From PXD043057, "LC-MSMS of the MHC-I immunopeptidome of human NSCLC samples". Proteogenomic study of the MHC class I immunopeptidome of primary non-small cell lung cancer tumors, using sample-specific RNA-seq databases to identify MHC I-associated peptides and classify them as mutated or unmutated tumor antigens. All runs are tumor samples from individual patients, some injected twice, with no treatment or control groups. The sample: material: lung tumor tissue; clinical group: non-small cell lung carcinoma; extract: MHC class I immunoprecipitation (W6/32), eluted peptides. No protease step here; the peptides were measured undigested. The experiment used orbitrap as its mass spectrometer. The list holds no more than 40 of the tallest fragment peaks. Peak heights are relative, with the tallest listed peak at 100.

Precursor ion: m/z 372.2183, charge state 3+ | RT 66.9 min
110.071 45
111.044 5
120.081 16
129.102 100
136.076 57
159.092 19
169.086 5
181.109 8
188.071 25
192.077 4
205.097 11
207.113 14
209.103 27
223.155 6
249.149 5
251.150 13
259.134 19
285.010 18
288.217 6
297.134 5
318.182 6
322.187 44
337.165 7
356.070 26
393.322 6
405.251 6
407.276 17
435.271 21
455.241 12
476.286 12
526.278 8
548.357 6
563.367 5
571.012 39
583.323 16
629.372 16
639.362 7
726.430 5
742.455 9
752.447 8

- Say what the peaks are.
  205.097 → y1 +W
318.182 → y2 +L
455.241 → y3 +H
526.278 → y4 +A
639.362 → y5 +L
752.447 → y6 +I
476.286 → b4
207.113 → a2
322.187 → int. LAH
405.251 → int. YKI
435.271 → int. ILAH
110.071 → imm H
136.076 → imm Y
159.092 → imm W

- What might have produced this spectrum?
  AYKILAHLW 99%

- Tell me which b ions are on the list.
  b4.